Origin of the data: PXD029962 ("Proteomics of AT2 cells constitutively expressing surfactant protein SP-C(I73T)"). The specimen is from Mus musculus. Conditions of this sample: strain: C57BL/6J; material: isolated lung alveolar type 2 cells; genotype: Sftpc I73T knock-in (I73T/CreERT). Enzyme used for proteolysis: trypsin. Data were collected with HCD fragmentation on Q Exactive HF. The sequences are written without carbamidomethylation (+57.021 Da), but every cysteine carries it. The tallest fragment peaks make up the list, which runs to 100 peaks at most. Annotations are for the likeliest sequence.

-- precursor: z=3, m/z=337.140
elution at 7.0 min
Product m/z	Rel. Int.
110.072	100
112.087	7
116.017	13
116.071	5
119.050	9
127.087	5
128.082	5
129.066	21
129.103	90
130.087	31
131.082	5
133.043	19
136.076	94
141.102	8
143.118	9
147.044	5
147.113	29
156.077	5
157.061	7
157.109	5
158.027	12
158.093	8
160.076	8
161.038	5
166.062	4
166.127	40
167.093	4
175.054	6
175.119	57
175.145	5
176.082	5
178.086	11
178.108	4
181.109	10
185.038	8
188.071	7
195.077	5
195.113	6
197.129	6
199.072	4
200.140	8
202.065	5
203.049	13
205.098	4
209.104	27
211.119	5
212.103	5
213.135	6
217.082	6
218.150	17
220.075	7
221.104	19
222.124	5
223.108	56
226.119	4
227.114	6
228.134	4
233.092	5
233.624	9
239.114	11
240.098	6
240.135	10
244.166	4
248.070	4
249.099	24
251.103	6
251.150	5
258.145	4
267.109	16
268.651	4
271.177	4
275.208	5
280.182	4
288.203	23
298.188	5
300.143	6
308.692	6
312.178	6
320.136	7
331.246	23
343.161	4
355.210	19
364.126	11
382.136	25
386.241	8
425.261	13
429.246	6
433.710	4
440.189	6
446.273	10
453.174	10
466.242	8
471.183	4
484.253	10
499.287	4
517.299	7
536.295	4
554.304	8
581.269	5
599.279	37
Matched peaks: 147.113 -> y1, 218.150 -> y2, 355.210 -> y3, 178.108 -> y3^2+, 484.253 -> y4, 599.279 -> y5, 300.143 -> y5^2+, 248.070 -> b2, 129.103 -> y1-H2O, 130.087 -> y1-NH3, 200.140 -> y2-H2O, 466.242 -> y4-H2O, 233.624 -> y4-H2O^2+, 581.269 -> y5-H2O, 133.043 -> a1, 220.075 -> a2, 364.126 -> int DEH-H2O, 382.136 -> int DEH, 453.174 -> int DEHA, 110.072 -> immonium H, 136.076 -> immonium Y
Peptide: CSYDEHAK - confident, 99%
PTMs: only the fixed ones | Formula: C41H60N12O16S | Monoisotopic mass: 1008.3971 Da | Explained intensity: 42% | Bond coverage: 6 of 7 | Protein: Albumin (Alb, P07724) | Organism: Mus musculus | Precursor neutral mass: 1008.398 Da | Stretches of unproven order: C1-S2